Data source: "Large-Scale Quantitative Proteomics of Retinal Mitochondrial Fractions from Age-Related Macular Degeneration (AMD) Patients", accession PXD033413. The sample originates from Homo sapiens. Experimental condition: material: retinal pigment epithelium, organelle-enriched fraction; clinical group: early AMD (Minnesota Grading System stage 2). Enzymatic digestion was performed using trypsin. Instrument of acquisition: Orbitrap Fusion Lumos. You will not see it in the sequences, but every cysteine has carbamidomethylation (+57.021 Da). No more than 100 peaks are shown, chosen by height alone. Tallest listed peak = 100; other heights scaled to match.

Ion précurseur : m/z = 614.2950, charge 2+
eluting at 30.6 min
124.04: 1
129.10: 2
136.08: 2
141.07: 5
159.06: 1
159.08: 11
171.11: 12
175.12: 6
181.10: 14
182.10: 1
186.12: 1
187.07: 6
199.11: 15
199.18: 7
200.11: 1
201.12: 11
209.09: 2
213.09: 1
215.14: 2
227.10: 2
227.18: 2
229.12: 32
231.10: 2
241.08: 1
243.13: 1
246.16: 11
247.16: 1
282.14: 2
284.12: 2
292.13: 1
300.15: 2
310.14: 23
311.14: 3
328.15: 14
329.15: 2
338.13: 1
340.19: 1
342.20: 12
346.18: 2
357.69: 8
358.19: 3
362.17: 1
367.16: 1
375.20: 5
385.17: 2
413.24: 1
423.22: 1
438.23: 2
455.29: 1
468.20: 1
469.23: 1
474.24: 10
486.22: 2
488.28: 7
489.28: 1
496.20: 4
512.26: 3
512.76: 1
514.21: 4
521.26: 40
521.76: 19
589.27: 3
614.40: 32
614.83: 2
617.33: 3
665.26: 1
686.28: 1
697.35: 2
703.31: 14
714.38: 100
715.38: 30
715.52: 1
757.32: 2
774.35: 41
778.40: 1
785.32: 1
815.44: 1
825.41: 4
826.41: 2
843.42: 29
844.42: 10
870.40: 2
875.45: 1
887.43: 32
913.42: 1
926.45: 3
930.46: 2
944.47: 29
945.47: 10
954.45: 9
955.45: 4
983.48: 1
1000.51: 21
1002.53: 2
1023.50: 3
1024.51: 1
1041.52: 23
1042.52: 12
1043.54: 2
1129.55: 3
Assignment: GEPTEPEIEAR - 99%
Modifications: none | Precursor error: -2.0 ppm | Bonds covered: 9 of 10 | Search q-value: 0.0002 | From protein: Monocarboxylate transporter 3 (SLC16A8, O95907) | Observed mass: 1226.575 Da
Assignments: 714.38 y6, 521.26 y9++, 715.38 y6 M+1, 843.42 y7, 944.47 y8, 1041.52 y9, 310.14 EPT-H2O internal, 521.76 y9++ M+1, 199.11 PT internal, 328.15 EPT internal, 181.10 PT-H2O internal, 1042.52 y9 M+1, 171.11 PT-CO internal, 246.16 y2, 159.08 a2, 945.47 y8 M+1, 844.42 y7 M+1, 357.69 y6++, 488.28 y4, 187.07 b2, 175.12 y1, 375.20 y3, 825.41 y7-H2O, 496.20 b5-H2O, 514.21 b5, 617.33 y5, 311.14 EPT-H2O internal M+1, 512.26 y9-H2O++, 1023.50 y9-H2O, 358.19 y6++ M+1, 926.45 y8-H2O, 215.14 EI-CO internal, 231.10 TE internal, 329.15 EPT internal M+1, 697.35 y6-NH3, 227.10 EP internal, 284.12 b3, 826.41 y7-H2O M+1, 385.17 b4, 209.09 EP-H2O internal, 486.22 a5, 213.09 TE-H2O internal, 512.76 y9-H2O++ M+1, 489.28 y4 M+1, 367.16 b4-H2O, 200.11 PT internal M+1, 182.10 PT-H2O internal M+1, 243.13 EI internal, 1024.51 y9-H2O M+1, 247.16 y2 M+1, 469.23 EPEI internal